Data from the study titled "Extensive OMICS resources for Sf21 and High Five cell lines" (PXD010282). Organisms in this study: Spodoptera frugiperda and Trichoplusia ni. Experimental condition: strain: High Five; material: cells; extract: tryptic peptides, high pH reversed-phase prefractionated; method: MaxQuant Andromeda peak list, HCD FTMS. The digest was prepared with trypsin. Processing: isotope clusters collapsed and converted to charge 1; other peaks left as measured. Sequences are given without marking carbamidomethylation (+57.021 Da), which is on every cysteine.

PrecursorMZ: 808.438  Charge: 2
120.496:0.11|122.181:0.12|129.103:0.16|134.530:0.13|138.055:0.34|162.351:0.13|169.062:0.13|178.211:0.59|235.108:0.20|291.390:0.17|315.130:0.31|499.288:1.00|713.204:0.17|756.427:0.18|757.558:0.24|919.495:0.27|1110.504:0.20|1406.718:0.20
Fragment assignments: 499.29 (y5); 756.43 (y8); 919.50 (y9); 315.13 (b3); 129.10 (y1-H2O); 169.06 (b2-NH3)
Peptide matches:
1. GQEVAVIYGSLPPGTK | 0.90
Elemental formula: C73H118N18O23
Monoisotopic mass: 1614.8617 Da
Matched intensity: 44%
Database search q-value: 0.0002